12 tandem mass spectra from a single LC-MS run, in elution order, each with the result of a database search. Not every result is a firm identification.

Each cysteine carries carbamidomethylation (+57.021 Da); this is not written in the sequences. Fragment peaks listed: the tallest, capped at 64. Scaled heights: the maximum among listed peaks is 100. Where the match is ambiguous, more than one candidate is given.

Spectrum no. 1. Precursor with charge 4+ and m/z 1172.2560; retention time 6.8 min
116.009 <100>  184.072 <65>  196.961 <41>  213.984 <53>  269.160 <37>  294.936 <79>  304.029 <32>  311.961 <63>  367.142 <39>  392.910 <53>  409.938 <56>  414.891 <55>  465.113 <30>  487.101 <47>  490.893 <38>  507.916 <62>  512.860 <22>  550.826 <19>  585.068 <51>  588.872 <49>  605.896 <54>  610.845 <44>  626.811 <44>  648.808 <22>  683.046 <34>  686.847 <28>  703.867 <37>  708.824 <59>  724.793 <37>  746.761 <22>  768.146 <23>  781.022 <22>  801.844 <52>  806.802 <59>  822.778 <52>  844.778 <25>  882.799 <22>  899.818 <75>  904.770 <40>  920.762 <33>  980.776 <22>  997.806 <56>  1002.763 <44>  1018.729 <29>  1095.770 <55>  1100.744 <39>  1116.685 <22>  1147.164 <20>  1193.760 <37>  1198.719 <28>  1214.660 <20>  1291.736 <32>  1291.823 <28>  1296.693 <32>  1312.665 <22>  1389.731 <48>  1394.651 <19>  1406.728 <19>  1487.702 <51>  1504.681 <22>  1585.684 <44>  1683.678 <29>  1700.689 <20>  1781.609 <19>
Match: unidentified
Neutral mass: 4684.995 Da

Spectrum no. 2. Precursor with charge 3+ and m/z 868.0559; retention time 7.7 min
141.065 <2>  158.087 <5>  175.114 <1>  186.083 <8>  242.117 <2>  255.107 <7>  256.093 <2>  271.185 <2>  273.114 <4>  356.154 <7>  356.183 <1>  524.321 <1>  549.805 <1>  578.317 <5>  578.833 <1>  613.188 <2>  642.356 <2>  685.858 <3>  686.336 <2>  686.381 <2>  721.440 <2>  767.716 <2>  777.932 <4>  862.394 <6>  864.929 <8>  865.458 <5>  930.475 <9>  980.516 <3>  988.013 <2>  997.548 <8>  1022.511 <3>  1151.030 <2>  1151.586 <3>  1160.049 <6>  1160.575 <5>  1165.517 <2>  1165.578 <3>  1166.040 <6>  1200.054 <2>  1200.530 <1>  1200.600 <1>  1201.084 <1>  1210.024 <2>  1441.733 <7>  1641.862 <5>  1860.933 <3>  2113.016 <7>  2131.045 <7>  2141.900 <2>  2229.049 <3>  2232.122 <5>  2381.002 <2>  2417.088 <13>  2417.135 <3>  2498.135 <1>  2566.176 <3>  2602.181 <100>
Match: NASTSS(+79.97)DMSSLASQGTPSNSAPLRR (likely); NASTS(+79.97)SDMSSLASQGTPSNSAPLRR (long shot); NAST(+79.97)SSDMSSLASQGTPSNSAPLRR (long shot)
The fragments leave the site open.
Neutral mass: 2601.146 Da
Assigned peaks, taking the likeliest candidate: {"y(4)++": 271.19, "y(9)": 997.55, "y(10)++": 549.81, "y(11)++": 578.32, "y(12)++": 642.36, "y(13)++": 685.86, "y(14)": 1441.73, "y(15)++": 777.93, "y(16)": 1641.86, "y(18)++": 930.48, "y(22)++": 1165.52, "y(23)": 2417.09, "y(4)-NH3": 524.32, "y(9)-NH3": 980.52, "y(20)-H3PO4++": 1022.51, "y(21)-H3PO4": 2131.05, "y(23)-H3PO4++": 1160.05, "y(23)-H2O++": 1200.05, "y(23)-NH3++": 1200.53, "b(3)-H2O": 255.11, "b(3)-NH3": 256.09, "b(4)-H2O": 356.15, "precursor-NH3+++": 862.39}

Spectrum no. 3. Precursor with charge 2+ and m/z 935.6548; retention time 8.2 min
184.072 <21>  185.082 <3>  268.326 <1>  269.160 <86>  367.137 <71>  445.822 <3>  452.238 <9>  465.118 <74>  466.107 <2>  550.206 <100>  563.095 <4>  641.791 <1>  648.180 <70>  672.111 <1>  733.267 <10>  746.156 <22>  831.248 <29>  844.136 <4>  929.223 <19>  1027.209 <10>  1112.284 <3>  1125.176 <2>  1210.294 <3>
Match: unidentified
Neutral mass: 1869.295 Da

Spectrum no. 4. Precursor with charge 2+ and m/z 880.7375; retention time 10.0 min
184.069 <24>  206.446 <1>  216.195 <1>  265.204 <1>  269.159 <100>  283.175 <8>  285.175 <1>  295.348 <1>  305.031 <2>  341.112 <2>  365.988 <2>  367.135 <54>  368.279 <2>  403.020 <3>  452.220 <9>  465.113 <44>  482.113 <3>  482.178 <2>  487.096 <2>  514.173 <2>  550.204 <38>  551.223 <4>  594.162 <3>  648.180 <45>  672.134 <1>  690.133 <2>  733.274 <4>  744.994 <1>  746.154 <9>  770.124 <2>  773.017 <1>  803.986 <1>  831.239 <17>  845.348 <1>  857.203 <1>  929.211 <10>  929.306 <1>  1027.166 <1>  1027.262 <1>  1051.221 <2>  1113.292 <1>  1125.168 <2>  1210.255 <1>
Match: no reliable match
Neutral mass: 1759.460 Da

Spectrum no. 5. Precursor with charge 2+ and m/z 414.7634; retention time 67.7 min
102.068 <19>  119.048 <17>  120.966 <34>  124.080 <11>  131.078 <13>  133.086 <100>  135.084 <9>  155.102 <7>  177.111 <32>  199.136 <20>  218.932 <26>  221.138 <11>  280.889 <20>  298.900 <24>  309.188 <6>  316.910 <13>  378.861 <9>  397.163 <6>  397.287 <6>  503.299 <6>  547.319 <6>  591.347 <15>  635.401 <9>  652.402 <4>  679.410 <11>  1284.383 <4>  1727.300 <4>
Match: unknown
Neutral mass: 827.512 Da

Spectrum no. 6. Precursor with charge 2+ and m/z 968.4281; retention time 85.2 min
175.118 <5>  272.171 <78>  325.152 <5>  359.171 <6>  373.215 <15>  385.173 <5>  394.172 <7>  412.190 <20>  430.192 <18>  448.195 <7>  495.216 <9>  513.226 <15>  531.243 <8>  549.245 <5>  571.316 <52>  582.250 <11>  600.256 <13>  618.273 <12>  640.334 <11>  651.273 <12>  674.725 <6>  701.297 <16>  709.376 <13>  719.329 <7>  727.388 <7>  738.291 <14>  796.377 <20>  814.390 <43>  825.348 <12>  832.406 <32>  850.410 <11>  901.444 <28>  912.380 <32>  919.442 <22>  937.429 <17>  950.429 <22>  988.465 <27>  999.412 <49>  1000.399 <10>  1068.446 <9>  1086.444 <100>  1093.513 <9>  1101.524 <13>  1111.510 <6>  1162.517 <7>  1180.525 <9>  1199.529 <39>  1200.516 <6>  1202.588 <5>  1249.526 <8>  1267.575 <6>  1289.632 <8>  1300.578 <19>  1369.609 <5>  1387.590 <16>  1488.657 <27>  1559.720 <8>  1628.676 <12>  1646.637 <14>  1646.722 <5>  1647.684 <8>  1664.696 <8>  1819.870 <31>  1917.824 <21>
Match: SSTTATSTLSSSSS(+79.97)PTTPR (very likely)
Formula: C73H127N22O37P | Neutral mass: 1934.842 Da
Assigned peaks: {"y(1)": 175.12, "y(2)": 272.17, "y(3)": 373.22, "y(5)": 571.32, "y(7)": 825.35, "y(8)": 912.38, "y(9)": 999.41, "y(10)": 1086.44, "y(11)": 1199.53, "y(12)": 1300.58, "y(13)": 1387.59, "y(14)": 1488.66, "b(5)": 448.20, "b(6)": 549.25, "b(9)": 850.41, "b(10)": 937.43, "b(12)": 1111.51, "b(17)": 1664.70, "y(6)-H3PO4": 640.33, "y(8)-H3PO4": 814.39, "y(9)-H3PO4": 901.44, "y(10)-H3PO4": 988.47, "y(10)-H2O": 1068.45, "y(12)-H3PO4": 1202.59, "y(13)-H3PO4": 1289.63, "y(13)-H2O": 1369.61, "b(5)-H2O": 430.19, "b(6)-H2O": 531.24, "b(7)-H2O": 618.27, "b(8)-H2O": 719.33, "b(9)-H2O": 832.41, "b(12)-H2O": 1093.51, "b(13)-H2O": 1180.53, "b(14)-H3PO4": 1267.58, "precursor-H3PO4++": 919.44}

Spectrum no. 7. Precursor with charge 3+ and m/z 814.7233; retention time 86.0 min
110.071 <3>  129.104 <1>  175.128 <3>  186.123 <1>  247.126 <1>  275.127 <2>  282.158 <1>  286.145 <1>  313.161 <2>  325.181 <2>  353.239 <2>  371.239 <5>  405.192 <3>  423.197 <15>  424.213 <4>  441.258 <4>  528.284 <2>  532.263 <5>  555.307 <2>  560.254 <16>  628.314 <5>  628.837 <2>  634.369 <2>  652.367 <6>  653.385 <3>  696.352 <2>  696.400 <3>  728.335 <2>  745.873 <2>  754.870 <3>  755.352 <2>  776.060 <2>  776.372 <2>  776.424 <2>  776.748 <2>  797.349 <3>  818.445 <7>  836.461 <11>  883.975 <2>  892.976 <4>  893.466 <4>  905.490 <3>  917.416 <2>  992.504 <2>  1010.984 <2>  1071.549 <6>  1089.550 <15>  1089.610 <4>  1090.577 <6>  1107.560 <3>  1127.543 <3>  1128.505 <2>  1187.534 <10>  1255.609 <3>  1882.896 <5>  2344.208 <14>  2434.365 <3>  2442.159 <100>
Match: (+42.01)-AATHHPASPTGGKPSS(+79.97)PSPPSPVR (very likely)
Formula: C102H161N32O36P | Neutral mass: 2441.148 Da
Assigned peaks: {"y(3)": 371.24, "y(3)++": 186.12, "y(6)": 652.37, "y(8)": 836.46, "y(11)": 1187.53, "y(19)": 1882.90, "b(3)": 286.15, "b(4)": 423.20, "b(5)": 560.25, "b(7)": 728.34, "b(12)": 1127.54, "b(13)": 1255.61, "b(13)++": 628.31, "y(6)-H2O": 634.37, "y(8)-H2O": 818.45, "y(9)-H3PO4": 905.49, "y(10)-H3PO4": 992.50, "y(11)-H3PO4": 1089.55, "y(19)-H3PO4++": 892.98, "b(4)-H2O": 405.19, "b(16)-H3PO4++": 754.87, "a(5)": 532.26, "precursor": 2442.16, "imm(H)": 110.07}

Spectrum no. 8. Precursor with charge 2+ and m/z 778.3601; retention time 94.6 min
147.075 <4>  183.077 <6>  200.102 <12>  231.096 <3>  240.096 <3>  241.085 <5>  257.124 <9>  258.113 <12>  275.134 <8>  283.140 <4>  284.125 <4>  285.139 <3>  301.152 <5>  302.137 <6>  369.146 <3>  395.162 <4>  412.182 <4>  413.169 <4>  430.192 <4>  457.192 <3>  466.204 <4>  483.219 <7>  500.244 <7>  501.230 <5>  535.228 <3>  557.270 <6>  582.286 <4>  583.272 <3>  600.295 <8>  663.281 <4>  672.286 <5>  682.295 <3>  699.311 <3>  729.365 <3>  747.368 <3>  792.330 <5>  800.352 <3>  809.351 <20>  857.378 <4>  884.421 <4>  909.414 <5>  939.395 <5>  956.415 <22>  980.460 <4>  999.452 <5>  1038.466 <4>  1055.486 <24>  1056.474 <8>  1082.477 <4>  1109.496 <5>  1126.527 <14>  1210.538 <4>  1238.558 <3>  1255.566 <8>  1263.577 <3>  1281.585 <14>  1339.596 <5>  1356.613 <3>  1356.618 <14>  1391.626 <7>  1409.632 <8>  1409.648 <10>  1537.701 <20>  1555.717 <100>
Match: no reliable match
Neutral mass: 1554.706 Da

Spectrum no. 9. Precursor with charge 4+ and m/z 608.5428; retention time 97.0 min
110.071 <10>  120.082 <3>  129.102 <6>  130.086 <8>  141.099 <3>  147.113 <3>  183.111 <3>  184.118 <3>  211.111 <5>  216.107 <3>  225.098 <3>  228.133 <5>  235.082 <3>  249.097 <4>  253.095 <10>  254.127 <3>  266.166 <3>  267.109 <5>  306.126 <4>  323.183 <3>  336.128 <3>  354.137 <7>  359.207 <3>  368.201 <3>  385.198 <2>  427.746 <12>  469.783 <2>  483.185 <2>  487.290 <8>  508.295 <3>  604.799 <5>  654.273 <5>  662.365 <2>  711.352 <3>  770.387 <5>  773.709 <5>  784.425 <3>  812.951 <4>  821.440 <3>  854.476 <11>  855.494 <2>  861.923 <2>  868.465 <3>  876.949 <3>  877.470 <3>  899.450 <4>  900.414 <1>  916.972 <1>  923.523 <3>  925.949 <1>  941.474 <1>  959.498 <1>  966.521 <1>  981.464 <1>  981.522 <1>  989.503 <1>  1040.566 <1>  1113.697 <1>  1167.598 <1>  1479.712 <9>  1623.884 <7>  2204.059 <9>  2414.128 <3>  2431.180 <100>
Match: LNTDHEGPFGSRVS(+79.97)PNRPATAK (toss-up); LNTDHEGPFGS(+79.97)RVSPNRPATAK (long shot); LNT(+79.97)DHEGPFGSRVSPNRPATAK (long shot)
The fragments leave the site open.
Neutral mass: 2430.142 Da
Assigned peaks, taking the likeliest candidate: {"y(1)": 147.11, "y(5)": 487.29, "y(8)": 854.48, "y(8)++": 427.75, "y(17)++": 925.95, "y(20)": 2204.06, "b(2)": 228.13, "y(1)-H2O": 129.10, "y(1)-NH3": 130.09, "y(9)-H3PO4": 923.52, "y(16)-H3PO4": 1623.88, "y(17)-H3PO4++": 876.95, "b(2)-NH3": 211.11, "b(14)-H3PO4": 1479.71, "internal-PNR": 368.20, "internal-TDHE": 483.19, "imm(H)": 110.07, "imm(F)": 120.08}

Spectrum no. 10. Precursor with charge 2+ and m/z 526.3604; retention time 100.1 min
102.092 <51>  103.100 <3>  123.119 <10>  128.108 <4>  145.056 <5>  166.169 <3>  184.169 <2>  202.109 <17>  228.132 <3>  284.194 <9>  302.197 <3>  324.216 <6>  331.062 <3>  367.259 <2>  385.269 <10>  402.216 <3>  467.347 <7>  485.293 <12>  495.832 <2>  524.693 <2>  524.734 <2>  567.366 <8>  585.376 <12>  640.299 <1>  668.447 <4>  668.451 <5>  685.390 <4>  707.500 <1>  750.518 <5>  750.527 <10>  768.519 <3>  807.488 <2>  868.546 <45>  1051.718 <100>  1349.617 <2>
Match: not identified
Neutral mass: 1050.706 Da

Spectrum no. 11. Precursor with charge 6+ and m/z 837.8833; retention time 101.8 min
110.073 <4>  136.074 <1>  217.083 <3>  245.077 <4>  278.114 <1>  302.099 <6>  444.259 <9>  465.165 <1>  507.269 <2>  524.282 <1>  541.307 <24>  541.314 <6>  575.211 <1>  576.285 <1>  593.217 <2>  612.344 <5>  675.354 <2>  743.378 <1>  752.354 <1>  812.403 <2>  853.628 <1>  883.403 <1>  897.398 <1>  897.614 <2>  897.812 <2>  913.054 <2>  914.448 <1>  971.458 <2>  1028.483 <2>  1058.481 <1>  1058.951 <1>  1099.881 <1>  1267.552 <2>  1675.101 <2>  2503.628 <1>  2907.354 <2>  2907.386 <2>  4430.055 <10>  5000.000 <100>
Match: unassigned
Neutral mass: 5021.256 Da

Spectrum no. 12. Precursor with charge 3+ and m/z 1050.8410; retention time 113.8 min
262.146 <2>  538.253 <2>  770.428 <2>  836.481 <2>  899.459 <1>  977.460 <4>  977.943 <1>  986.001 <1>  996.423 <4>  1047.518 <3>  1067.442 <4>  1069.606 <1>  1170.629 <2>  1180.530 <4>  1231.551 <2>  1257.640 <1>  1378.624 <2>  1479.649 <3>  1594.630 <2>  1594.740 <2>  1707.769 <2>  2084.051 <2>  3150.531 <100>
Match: KKVEDAVEGTISWLDGNQLAEAEEFEDK (very likely)
Formula: C137H212N34O51 | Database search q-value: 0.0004 | Neutral mass: 3149.501 Da
Assigned peaks: {"y(4)": 538.25, "y(8)": 996.42, "y(9)": 1067.44, "y(10)": 1180.53, "y(13)": 1479.65, "y(15)": 1707.77, "b(7)": 770.43, "b(11)": 1170.63, "b(12)": 1257.64, "b(18)++": 986.00, "b(19)": 2084.05, "y(22)-H2O++": 1231.55, "b(18)-NH3++": 977.46}

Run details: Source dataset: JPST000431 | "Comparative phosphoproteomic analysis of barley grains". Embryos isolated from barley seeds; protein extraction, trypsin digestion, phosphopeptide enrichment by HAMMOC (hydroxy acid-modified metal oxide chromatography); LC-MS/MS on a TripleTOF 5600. Sample conditions: organism: Hordeum vulgare; material: seed embryo; extract: phosphopeptide enrichment (HAMMOC). The proteins were cleaved with trypsin. Acquisition instrument: TripleTOF 5600.